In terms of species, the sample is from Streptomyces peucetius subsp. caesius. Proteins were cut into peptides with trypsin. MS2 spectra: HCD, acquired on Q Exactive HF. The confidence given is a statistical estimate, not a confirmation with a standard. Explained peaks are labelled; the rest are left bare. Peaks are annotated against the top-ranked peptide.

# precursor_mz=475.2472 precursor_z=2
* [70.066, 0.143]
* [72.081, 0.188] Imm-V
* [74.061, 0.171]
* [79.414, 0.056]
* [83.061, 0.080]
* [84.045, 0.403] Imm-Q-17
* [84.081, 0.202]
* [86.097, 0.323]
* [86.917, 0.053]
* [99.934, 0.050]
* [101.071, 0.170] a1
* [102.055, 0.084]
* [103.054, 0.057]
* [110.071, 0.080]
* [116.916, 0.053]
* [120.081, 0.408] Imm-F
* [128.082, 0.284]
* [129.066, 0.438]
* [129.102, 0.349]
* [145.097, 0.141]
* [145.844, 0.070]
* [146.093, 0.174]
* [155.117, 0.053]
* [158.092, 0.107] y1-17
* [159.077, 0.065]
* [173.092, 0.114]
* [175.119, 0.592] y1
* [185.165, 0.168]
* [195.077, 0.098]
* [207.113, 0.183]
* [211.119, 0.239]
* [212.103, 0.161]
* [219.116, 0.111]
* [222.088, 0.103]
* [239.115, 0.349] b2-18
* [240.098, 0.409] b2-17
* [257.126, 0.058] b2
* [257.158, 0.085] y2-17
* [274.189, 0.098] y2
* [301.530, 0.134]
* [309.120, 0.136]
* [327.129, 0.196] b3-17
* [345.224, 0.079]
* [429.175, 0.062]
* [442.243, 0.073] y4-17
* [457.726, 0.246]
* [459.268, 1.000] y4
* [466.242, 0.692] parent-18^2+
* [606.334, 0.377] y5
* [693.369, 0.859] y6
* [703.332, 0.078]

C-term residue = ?
Arginine [R].

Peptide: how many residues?
Its length is 8 residues.

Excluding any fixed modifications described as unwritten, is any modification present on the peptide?
None.

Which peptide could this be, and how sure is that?
QQSFGQVR [99%]

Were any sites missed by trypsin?
There are none.